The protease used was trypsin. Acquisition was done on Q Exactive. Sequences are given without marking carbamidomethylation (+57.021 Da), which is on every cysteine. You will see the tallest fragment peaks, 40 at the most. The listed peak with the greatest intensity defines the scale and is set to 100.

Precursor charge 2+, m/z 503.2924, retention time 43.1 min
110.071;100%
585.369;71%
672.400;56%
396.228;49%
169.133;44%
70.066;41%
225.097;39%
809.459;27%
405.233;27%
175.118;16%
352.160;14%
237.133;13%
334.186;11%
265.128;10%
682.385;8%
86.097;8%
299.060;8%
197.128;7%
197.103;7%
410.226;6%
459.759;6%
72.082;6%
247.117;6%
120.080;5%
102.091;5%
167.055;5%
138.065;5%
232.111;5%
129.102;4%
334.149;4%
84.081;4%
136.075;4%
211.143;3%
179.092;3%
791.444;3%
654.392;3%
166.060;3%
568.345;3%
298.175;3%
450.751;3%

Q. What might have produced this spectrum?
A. PVHSPIVTR
Match confidence: 0.95

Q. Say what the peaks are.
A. 175.118 y1 | 585.369 y5 | 672.400 y6 | 809.459 y7 | 405.233 y7^2 | 197.128 b2 | 334.186 b3 | 568.345 y5-NH3 | 654.392 y6-H2O | 791.444 y7-H2O | 396.228 y7-H2O^2 | 169.133 a2 | 197.103 internal HS-CO | 211.143 internal PI | 225.097 internal HS | 237.133 internal VH | 298.175 internal SPI | 70.066 immonium P | 72.082 immonium V | 86.097 immonium L/I | 110.071 immonium H

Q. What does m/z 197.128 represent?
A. That peak, m/z 197.128, is b2: the first 2 residues (PV), charge 1+.

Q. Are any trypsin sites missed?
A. No, none.

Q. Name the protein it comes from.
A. Large ribosomal subunit protein bL19 (rplS, A0A0K2GG95), residues 74 to 82.